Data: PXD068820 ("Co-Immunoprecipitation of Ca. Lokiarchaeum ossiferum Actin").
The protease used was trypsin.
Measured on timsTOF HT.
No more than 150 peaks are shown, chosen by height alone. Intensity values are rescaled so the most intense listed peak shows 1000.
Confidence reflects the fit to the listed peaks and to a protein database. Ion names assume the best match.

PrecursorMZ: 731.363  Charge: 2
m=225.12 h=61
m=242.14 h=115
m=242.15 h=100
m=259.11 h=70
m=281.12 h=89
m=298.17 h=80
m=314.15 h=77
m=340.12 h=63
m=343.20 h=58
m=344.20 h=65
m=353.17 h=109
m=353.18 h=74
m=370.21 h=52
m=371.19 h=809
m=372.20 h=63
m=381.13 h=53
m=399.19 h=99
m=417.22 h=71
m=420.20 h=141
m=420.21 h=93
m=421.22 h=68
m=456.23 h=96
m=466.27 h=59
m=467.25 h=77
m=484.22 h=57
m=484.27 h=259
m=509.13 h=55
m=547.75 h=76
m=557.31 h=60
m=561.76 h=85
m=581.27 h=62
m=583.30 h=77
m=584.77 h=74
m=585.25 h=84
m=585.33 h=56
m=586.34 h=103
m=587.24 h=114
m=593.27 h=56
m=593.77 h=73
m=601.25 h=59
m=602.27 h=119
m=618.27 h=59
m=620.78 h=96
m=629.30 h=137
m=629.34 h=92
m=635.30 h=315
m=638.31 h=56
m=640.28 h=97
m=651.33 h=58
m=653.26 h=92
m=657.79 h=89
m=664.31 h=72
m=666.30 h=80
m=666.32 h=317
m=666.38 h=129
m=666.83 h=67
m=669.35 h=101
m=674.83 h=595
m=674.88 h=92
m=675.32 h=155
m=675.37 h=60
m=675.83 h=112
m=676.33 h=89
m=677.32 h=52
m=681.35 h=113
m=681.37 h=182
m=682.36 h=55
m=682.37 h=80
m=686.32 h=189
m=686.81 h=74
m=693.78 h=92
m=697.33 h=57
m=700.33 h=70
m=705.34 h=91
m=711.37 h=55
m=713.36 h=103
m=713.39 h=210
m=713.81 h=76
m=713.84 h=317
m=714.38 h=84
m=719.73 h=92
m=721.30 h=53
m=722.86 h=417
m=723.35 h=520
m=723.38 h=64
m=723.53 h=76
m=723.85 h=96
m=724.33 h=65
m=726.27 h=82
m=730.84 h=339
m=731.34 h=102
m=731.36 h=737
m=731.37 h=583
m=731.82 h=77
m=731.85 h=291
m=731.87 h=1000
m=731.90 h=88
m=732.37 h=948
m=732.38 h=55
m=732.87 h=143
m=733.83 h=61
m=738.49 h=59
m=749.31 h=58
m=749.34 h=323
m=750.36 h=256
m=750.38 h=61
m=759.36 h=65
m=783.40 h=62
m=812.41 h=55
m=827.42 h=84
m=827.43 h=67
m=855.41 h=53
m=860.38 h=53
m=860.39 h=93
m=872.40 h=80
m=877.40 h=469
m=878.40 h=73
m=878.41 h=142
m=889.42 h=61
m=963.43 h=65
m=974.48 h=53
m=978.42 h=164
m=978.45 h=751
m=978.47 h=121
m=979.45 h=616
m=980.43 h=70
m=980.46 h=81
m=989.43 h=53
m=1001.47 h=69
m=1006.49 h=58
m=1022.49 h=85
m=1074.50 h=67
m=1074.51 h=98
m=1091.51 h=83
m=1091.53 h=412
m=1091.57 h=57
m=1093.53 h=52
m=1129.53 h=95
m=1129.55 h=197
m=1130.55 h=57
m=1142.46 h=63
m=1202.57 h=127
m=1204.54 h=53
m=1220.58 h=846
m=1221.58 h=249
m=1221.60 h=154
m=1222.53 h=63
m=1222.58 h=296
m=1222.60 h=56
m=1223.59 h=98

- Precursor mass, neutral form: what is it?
  It is 1460.711 Da, since (m/z − 1.00728) × 2 gives that value.

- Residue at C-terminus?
  K, lysine.

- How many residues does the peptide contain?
  Its length is 13 residues.

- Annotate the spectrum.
  420.21 y4; 635.30 y6 +SQ; 749.34 y7 +N; 877.40 y8 +Q; 978.45 y9 +T; 1091.53 y10 +L; 1220.58 y11 +E; 674.83 y12++ +Q; 242.15 b2 +IQ; 371.19 b3 +E; 484.27 b4 +L; 585.33 b5 +T; 713.39 b6 +Q; 827.43 b7 +N; 1129.55 b10 +SQS; 618.27 y6-NH3; 860.39 y8-NH3; 1074.51 y10-NH3; 1202.57 y11-H2O; 666.30 y12-NH3++; 225.12 b2-NH3; 353.18 b3-H2O; 466.27 b4-H2O; 467.25 b4-NH3; 343.20 a3; 722.86 precursor-NH3++; 372.20 b3 isotope; 675.32 y12++ isotope; 714.38 b6 isotope; 878.40 y8 isotope; 878.41 y8 isotope; 979.45 y9 isotope; 980.46 y9 2nd isotope; 1130.55 b10 isotope; 1221.58 y11 isotope; 1222.58 y11 2nd isotope; 1223.59 y11 3rd isotope

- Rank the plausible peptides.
  IQELTQNSQSADK (confident, 99%)

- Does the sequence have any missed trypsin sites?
  There are none.

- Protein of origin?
  Chromosome partition protein Smc (NEF87_000731, A0ABY6HPH9), residues 317 to 329.